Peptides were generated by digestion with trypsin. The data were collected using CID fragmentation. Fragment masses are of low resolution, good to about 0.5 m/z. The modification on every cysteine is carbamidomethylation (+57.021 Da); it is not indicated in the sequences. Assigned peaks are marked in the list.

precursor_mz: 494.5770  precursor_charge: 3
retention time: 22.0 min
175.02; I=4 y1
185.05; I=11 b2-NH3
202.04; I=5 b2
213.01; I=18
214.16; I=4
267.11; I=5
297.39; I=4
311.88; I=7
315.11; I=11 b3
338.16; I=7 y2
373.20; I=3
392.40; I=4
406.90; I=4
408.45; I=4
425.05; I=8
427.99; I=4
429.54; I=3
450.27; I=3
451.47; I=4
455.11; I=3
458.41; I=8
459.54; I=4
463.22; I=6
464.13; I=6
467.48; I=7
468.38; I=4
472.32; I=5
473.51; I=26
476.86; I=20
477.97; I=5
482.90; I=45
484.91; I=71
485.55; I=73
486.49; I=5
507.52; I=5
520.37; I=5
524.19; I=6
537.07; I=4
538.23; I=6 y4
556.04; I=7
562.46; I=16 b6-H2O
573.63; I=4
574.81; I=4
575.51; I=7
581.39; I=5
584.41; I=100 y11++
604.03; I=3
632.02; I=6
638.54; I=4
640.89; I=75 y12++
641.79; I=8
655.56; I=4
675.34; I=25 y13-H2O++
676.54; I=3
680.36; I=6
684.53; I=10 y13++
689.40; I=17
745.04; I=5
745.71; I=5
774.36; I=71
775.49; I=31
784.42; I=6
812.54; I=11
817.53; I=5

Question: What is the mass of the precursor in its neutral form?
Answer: Neutral mass = 3 × (m/z − 1.00728) = 1480.709 Da.

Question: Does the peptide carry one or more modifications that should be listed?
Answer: No, nothing to report.

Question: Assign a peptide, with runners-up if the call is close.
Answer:
1) NSIGAHGGSYSIYR (0.99)

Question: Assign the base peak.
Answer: The peak at m/z 584.41 belongs to y11++, i.e. the last 11 residues (GAHGGSYSIYR), charge 2+.

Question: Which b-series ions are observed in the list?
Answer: b2 and b3.

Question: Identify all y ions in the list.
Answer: y1, y2, y4, y11, y12 and y13.

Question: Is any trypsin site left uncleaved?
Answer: The peptide contains none.